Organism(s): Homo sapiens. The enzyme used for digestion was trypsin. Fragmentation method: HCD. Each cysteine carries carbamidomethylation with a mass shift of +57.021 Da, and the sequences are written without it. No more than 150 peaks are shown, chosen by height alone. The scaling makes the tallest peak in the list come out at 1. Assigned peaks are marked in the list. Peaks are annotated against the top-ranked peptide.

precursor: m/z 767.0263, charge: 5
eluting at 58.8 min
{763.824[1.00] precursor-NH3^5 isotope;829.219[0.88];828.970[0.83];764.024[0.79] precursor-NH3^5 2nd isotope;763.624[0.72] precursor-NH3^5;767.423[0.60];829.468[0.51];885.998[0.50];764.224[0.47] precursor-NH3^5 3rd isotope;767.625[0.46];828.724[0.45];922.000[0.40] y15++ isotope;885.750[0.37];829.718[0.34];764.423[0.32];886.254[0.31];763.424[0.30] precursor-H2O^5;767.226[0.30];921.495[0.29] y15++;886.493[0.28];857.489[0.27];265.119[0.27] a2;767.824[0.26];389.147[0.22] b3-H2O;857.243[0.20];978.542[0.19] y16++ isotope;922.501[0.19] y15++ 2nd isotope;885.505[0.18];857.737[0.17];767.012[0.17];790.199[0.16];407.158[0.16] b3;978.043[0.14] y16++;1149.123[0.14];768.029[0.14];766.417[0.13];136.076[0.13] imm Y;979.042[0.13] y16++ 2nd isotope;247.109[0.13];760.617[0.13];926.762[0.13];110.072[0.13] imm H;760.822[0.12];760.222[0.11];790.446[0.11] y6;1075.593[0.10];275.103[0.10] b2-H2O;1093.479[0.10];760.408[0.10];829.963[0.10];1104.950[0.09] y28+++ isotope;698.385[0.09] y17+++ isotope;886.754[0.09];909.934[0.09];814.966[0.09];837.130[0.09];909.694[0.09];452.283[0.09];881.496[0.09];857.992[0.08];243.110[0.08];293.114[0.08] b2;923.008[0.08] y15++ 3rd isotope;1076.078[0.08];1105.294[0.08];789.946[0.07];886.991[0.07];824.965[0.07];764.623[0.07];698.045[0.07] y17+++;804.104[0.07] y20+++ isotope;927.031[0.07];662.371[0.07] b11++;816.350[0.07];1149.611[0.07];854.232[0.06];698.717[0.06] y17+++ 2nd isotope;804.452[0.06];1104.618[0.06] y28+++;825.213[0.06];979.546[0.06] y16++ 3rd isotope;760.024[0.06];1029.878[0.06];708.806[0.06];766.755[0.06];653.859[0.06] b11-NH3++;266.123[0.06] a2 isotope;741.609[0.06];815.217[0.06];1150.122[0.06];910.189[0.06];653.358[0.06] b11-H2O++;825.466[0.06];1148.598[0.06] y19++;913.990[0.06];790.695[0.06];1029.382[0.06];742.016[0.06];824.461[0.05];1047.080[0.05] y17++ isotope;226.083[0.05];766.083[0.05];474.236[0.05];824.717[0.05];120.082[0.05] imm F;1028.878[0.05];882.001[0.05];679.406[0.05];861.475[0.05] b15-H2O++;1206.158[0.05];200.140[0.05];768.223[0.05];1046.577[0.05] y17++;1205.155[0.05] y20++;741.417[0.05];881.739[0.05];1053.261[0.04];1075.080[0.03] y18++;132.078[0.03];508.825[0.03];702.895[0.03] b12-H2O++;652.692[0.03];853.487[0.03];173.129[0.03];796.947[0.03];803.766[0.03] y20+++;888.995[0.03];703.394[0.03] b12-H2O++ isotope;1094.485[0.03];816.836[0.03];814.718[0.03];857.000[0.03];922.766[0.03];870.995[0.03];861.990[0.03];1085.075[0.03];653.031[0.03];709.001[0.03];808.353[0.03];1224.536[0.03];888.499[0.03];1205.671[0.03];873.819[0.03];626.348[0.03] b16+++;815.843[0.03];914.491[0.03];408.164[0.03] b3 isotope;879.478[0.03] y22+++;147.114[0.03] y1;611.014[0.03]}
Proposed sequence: EYNIGVLRHLQVIFGHLAASRLQYYVPRGFWK (90%)
Elemental formula: C182H272N50O42; Mass error: +6.9 ppm; Intensity explained: 36%; Taxon: Homo sapiens